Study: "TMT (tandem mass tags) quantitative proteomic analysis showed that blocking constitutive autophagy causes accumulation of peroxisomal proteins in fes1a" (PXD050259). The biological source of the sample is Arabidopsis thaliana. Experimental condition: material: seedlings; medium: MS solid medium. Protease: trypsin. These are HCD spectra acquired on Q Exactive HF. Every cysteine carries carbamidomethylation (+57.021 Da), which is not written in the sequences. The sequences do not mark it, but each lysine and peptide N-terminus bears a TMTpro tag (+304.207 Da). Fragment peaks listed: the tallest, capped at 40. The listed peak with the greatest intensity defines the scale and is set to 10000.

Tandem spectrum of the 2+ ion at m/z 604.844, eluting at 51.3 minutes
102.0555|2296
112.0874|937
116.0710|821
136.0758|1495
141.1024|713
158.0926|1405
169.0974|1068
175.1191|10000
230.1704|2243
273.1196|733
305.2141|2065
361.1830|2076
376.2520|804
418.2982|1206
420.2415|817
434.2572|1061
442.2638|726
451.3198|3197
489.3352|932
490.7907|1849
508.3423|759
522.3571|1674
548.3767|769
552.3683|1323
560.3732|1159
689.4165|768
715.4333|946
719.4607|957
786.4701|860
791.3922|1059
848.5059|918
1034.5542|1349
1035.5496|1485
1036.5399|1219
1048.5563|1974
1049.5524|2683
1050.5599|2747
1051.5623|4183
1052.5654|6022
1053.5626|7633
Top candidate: LSTLEADR 0.98
Modified residues: only the fixed ones
Measured neutral mass: 1207.673 Da
Stretches of unproven order: S2-L4, A6-D7
Ion assignments: 175.1191 y1 | 361.1830 y3 | 791.3922 y7 | 418.2982 b1 | 719.4607 b4 | 848.5059 b5 | 158.0926 y1-NH3 | 273.1196 y2-NH3 | 102.0555 Imm-E | 112.0874 Imm-R-NH3 | 305.2141 intact tag